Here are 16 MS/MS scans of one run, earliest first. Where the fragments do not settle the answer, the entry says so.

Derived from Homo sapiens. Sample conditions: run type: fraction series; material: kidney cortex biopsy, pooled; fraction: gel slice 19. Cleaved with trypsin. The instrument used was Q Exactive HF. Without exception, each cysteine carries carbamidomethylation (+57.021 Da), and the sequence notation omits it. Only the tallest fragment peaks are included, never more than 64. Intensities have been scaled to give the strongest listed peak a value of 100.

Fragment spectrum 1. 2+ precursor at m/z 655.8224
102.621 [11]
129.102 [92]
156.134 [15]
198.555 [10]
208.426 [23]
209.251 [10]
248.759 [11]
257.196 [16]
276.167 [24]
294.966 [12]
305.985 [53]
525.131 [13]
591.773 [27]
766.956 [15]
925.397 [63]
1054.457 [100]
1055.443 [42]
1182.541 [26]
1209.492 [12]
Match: KKESTNSMETR
Match confidence: 0.90
Lower-ranked matches: nothing close
Residues the ladder does not order: S4-E9, T10-R11
Annotation: b2 = 257.196, y2 = 276.167, y10++ = 591.773, y8 = 925.397, y9 = 1054.457, y10 = 1182.541

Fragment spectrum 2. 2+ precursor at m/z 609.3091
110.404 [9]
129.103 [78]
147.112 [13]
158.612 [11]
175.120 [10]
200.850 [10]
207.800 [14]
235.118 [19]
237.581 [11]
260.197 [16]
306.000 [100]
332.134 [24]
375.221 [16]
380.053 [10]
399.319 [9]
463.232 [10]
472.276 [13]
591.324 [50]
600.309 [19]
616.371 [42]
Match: not identified

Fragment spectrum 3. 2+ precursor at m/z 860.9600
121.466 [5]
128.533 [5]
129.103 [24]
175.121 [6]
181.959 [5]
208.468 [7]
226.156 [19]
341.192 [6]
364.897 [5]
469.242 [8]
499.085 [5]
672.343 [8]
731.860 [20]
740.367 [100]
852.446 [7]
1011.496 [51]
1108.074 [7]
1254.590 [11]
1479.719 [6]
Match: KLPKNEPQNPGANSAR
Match confidence: 0.90
Lower-ranked matches: nothing close
Residues the ladder does not order: K1-L2, P3-K4, N5-E6, P7-N9, P10-A15
Annotation: y1 = 175.121, PK internal = 226.156, PKNE internal = 469.242, y7 = 672.343, y14-NH3++ = 731.860, y14++ = 740.367, prec-NH3++ = 852.446, y10 = 1011.496, y12 = 1254.590, y14 = 1479.719

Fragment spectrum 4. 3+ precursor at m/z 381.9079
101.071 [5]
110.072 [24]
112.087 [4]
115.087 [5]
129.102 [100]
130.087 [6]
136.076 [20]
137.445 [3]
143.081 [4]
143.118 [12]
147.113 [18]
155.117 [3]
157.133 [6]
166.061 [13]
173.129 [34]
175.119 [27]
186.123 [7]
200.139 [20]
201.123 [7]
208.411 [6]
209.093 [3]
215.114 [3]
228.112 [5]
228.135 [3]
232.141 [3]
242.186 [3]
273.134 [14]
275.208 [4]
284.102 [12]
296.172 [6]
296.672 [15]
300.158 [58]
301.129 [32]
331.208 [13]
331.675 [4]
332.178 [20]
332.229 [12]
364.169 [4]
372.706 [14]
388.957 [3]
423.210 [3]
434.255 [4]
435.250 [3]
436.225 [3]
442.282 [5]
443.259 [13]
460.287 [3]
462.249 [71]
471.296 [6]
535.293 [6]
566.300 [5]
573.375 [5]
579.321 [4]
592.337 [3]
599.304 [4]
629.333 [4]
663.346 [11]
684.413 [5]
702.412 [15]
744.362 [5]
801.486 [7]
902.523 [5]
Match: IKTVELQGKK
Match confidence: 0.90
Lower-ranked matches: nothing close
Residues the ladder does not order: I1-K2
Annotation: immonium Q = 101.071, y1-H2O = 129.102, y1-NH3 = 130.087, y1 = 147.113, b2 = 242.186, y2 = 275.208, y3 = 332.229, y4-NH3 = 443.259, y4 = 460.287, y5 = 573.375, y6 = 702.412, y7 = 801.486, y8 = 902.523

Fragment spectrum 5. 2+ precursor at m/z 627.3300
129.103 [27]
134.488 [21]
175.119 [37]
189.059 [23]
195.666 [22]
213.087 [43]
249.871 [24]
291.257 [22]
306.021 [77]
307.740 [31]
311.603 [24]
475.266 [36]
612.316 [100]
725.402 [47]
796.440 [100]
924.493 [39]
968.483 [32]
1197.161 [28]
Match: no confident match

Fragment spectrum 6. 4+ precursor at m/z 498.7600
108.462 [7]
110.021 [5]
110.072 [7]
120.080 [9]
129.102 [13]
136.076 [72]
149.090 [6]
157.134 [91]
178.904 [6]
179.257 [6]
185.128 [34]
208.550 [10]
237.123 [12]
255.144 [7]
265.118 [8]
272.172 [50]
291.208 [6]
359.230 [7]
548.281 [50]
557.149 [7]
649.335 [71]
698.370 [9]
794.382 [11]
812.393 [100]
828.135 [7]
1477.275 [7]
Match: unassigned

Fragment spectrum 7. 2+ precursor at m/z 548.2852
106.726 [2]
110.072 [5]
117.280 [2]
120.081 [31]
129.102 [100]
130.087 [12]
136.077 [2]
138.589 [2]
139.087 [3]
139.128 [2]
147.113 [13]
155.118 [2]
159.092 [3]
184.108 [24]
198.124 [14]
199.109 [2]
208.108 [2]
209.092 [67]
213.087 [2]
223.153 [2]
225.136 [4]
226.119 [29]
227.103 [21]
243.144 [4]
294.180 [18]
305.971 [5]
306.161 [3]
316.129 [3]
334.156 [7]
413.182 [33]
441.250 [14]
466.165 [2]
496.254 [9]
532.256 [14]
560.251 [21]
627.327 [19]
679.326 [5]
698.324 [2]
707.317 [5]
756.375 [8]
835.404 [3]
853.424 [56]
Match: NKPEWFFK
Match confidence: 0.99
Lower-ranked matches: nothing close
Residues the ladder does not order: N1-K2
Annotation: immonium F = 120.081, y1-H2O = 129.102, y1-NH3 = 130.087, y1 = 147.113, immonium W = 159.092, b2-H2O = 225.136, b2-NH3 = 226.119, b2 = 243.144, y2 = 294.180, PEW internal = 413.182, y3 = 441.250, PEWF internal = 560.251, y4 = 627.327, PEWFF internal = 707.317, y5 = 756.375, y6-H2O = 835.404, y6 = 853.424

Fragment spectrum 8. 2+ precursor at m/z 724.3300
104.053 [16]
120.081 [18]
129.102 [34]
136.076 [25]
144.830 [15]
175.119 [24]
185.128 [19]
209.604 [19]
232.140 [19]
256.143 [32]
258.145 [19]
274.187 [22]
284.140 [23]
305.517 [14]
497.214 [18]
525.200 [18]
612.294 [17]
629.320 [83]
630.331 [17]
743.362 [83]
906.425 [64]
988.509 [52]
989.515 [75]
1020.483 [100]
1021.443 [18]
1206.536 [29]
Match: SGPWNYNPEEVR
Match confidence: 0.90
Lower-ranked matches: nothing close
Residues the ladder does not order: S1-P3, P8-E10
Annotation: immonium Y = 136.076, y1 = 175.119, PW-CO internal = 256.143, y2 = 274.187, PW internal = 284.140, b5-NH3 = 525.200, y5-NH3 = 612.294, y5 = 629.320, y6 = 743.362, y7 = 906.425, y8 = 1020.483, y9 = 1206.536

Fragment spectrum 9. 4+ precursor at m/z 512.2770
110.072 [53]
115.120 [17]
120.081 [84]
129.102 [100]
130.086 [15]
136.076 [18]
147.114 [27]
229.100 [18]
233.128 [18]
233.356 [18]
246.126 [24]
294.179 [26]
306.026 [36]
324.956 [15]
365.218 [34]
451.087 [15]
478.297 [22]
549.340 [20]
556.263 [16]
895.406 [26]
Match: CLQHQEVKPYTLALAFK
Match confidence: 0.90
Lower-ranked matches: nothing close
Residues the ladder does not order: C1-V7, K8-L12
Annotation: immonium H = 110.072, immonium F = 120.081, y1-H2O = 129.102, y1-NH3 = 130.086, immonium Y = 136.076, y1 = 147.114, a2 = 246.126, y2 = 294.179, y3 = 365.218, y4 = 478.297, y5 = 549.340, b7 = 895.406

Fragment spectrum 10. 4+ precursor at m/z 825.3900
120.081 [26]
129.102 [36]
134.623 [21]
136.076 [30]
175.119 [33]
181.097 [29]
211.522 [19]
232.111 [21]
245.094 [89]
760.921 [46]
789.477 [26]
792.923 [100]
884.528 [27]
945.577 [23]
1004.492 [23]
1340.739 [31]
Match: not identified

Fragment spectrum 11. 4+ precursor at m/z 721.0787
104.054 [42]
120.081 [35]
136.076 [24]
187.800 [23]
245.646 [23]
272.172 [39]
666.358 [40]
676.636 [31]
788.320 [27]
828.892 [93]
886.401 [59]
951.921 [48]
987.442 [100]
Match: M[Oxidation]PNTFMAVAMDLCDRDSPFGSIHPR
Match confidence: 0.50
Lower-ranked matches: MPNTFM[Oxidation]AVAMDLCDRDSPFGSIHPR - 0.35
Positional isomers that this scan does not fully resolve.
Annotation for the leading candidate: immonium M = 104.054, immonium F = 120.081, y2 = 272.172, y6 = 666.358, y14++ = 828.892, y15++ = 886.401, y16++ = 951.921, y17++ = 987.442

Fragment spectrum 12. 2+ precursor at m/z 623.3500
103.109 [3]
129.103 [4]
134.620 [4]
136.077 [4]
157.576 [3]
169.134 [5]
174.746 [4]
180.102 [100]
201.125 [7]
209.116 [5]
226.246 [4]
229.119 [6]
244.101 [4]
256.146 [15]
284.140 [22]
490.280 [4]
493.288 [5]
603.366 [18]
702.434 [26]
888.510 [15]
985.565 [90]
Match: LM[Oxidation]PWVLAMIR
Match confidence: 0.90
Lower-ranked matches: nothing close
Residues the ladder does not order: L1-M2, A7-R10
Annotation: PW-CO internal = 256.146, PW internal = 284.140, y4 = 490.280, y8++ = 493.288, y5 = 603.366, y6 = 702.434, y7 = 888.510, y8 = 985.565

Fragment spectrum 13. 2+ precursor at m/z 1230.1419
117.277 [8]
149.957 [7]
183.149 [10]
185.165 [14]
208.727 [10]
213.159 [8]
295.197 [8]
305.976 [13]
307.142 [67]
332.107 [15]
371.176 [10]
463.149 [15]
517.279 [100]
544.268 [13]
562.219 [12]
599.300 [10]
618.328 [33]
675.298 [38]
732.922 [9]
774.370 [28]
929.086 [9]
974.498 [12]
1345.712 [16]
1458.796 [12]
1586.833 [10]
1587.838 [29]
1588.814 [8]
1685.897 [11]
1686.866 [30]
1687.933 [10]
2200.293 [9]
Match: LVSDEMVVELIEKNLETPLCK
Match confidence: 0.90
Lower-ranked matches: nothing close
Residues the ladder does not order: L1-V2, S3-E5, E9-K13, N14-E16, P18-L19, C20-K21
Annotation: a2 = 185.165, b2 = 213.159, y2 = 307.142, SDE internal = 332.107, PLC internal = 371.176, SDEM internal = 463.149, y4 = 517.279, b5 = 544.268, y5 = 618.328, b6 = 675.298, b7 = 774.370, y8 = 974.498, y13 = 1586.833, y14 = 1685.897

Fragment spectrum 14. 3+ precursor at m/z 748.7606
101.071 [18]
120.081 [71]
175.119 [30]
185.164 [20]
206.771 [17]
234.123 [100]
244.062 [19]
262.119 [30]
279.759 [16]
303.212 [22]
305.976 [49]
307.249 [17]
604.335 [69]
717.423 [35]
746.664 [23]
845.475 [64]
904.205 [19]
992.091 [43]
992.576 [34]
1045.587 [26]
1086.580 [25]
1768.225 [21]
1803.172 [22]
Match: NFDEILRVVISLQLTAEKR
Match confidence: 0.90
Lower-ranked matches: nothing close
Residues the ladder does not order: N1-F2, D3-V9, S11-L12, T15-E17
Annotation: immonium Q = 101.071, immonium F = 120.081, y1 = 175.119, a2 = 234.123, b2 = 262.119, y2 = 303.212, y5 = 604.335, y6 = 717.423, y7 = 845.475, y17++ = 992.091, y9 = 1045.587, b9 = 1086.580

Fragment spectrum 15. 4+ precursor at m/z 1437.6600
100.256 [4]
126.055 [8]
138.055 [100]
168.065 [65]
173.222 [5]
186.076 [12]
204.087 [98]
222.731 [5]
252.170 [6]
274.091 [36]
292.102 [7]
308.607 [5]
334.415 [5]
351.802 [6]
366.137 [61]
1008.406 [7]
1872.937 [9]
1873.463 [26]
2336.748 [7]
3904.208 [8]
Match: no peptide assigned

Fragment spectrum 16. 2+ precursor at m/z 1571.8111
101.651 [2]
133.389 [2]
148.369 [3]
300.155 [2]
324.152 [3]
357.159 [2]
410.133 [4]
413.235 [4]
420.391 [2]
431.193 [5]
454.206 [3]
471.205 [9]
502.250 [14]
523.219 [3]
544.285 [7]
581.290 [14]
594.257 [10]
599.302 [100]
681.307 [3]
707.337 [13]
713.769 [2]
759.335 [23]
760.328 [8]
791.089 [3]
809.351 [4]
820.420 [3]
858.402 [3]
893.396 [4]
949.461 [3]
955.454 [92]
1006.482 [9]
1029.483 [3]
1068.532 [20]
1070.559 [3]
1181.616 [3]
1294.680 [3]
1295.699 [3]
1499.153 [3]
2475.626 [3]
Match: ALIDMYIEGIADLGEMILLLPVCPPEEK
Match confidence: 0.90
Lower-ranked matches: nothing close
Residues the ladder does not order: A1-D4, I10-I17, P25-K28
Annotation: IEG internal = 300.155, PPE internal = 324.152, PVC internal = 357.159, DMY internal = 410.133, b4 = 413.235, LGEM internal = 431.193, PVCP internal = 454.206, y4 = 502.250, IDMY internal = 523.219, b5 = 544.285, y5-H2O = 581.290, y5 = 599.302, b6 = 707.337, y6 = 759.335, b7 = 820.420, y7 = 858.402, b8 = 949.461, y8 = 955.454, b9 = 1006.482, y9 = 1068.532, y10 = 1181.616, y11 = 1294.680